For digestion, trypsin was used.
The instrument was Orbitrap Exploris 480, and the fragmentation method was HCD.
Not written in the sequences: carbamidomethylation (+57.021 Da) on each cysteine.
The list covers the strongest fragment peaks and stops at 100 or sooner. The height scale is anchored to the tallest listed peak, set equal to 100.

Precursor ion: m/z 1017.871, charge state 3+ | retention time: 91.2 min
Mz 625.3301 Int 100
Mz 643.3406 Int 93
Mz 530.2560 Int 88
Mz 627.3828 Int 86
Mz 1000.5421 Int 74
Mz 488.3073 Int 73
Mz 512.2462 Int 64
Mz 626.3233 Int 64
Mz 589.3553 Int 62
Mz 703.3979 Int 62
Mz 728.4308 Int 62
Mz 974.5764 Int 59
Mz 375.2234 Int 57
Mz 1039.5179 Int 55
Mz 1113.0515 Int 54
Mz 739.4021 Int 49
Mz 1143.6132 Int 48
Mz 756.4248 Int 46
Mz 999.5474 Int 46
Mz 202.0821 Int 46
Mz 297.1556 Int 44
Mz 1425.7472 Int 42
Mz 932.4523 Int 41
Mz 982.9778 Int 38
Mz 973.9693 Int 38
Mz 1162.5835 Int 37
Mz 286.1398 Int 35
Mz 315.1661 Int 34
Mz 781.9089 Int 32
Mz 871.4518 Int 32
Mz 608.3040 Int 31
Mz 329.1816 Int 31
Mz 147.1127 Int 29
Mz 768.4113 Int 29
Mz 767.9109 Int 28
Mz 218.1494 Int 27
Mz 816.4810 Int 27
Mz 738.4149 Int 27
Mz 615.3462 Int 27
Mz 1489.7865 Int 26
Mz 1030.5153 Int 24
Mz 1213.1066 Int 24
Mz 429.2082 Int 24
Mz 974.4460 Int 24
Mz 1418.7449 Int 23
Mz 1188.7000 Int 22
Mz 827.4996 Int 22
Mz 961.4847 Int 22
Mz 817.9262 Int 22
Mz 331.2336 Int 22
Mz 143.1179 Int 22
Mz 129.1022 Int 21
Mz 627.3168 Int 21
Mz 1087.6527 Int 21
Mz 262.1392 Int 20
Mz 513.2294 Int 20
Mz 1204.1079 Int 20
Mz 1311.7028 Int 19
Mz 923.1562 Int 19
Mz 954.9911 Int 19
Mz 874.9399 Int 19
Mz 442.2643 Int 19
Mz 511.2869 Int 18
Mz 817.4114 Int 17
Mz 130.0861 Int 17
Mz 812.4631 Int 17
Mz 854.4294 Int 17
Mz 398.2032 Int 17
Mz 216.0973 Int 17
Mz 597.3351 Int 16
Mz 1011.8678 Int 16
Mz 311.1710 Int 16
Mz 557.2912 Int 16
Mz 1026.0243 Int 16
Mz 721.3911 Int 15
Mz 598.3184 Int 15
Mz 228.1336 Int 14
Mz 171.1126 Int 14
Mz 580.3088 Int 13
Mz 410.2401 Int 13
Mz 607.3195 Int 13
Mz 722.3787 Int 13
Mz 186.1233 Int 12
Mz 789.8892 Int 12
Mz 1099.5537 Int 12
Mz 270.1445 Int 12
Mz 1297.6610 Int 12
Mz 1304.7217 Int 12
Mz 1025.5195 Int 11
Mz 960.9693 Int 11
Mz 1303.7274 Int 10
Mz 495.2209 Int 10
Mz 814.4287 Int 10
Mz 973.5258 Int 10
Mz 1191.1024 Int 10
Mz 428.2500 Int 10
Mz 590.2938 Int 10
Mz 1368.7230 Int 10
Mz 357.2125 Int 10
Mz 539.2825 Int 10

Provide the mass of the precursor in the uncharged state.
Using (m/z − 1.00728) × 3, the mass is 3050.591 Da.

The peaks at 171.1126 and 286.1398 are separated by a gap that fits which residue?
Peak-to-peak difference 115.0272; matches aspartate (D), residue mass 115.0269.

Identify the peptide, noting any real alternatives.
AVDVGTIRYPAPAGGHADDTIFVTPAQLAK [0.99]

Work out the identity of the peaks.
- y6, 627.3828
- y7, 728.4308
- y9, 974.5764
- b21(2+), 1039.5179
- b22(2+), 1113.0515
- b11, 1143.6132
- internal PAQ, 297.1556
- b15, 1425.7472
- b19(2+), 932.4523
- b20(2+), 982.9778
- b20-H2O(2+), 973.9693
- b23(2+), 1162.5835
- b3, 286.1398
- b16(2+), 781.9089
- y1, 147.1127
- y2, 218.1494
- y14, 1489.7865
- b21-H2O(2+), 1030.5153
- b24(2+), 1213.1066
- y13, 1418.7449
- y11, 1188.7000
- y8, 827.4996
- y3, 331.2336
- a2, 143.1179
- y1-H2O, 129.1022
- y10, 1087.6527
- b24-H2O(2+), 1204.1079
- b13, 1311.7028
- y19(2+), 954.9911
- b18(2+), 874.9399
- y4-NH3, 442.2643
- y1-NH3, 130.0861
- b8, 812.4631
- internal TPAQ, 398.2032
- parent-H2O(3+), 1011.8678
- b2, 171.1126
- internal PAQL, 410.2401
- internal TPA, 270.1445
- y12 13C, 1304.7217
- y12, 1303.7274
- b14, 1368.7230

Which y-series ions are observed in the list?
y1, y2, y3, y6, y7, y8, y9, y10, y11, y12, y13, y14 and y19.

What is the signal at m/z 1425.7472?
The ion b15 accounts for m/z 1425.7472: the first 15 residues (AVDVGTIRYPAPAGG), charge 1+.

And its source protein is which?
Uncharacterized protein LOC113508750 (LOC113508750, A0A7E5X346), residues 153 to 182.

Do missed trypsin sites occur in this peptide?
1 left uncut: after R8.